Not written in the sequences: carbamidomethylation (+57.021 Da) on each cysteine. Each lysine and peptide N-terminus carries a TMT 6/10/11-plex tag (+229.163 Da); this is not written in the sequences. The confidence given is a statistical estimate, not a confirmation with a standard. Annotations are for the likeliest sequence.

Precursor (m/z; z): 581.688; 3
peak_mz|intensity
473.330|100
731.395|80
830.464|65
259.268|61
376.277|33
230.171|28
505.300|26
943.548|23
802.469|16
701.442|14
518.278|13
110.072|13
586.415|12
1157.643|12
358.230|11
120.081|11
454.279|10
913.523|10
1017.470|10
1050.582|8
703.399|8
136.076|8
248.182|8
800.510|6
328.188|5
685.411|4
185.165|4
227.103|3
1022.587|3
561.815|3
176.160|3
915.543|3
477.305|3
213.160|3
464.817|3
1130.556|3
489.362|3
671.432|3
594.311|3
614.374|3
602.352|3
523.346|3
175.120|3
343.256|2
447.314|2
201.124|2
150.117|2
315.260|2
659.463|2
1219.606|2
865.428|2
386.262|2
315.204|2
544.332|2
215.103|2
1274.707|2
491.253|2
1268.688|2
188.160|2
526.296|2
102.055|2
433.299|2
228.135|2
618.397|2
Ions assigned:
- imm E, 102.055
- imm F, 120.081
- int VL-CO, 185.165
- int VL, 213.160
- int VD, 215.103
- int PE, 227.103
- tag ion, 230.171
- int LVD, 328.188
- b1, 358.230
- y1, 376.277
- y2, 473.330
- a2, 477.305
- b2, 505.300
- y3, 586.415
- b3, 602.352
- y4, 701.442
- a4, 703.399
- b4, 731.395
- y5, 800.510
- a5, 802.469
- b5, 830.464
- b6, 943.548
- b8, 1157.643
Interpretation: QFPEVLVDLPK
Conf.: confident
Also possible: none
Modifications: only the fixed ones | Elemental formula: C77[13C]8H137N15[15N]2O21 | Monoisotopic mass: 1742.0384 Da | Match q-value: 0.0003 | Stretches of unproven order: none

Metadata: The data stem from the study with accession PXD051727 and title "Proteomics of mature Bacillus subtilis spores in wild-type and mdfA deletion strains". Derived from Bacillus subtilis PY79. The digest was prepared with trypsin. For these measurements the instrument was Orbitrap Fusion.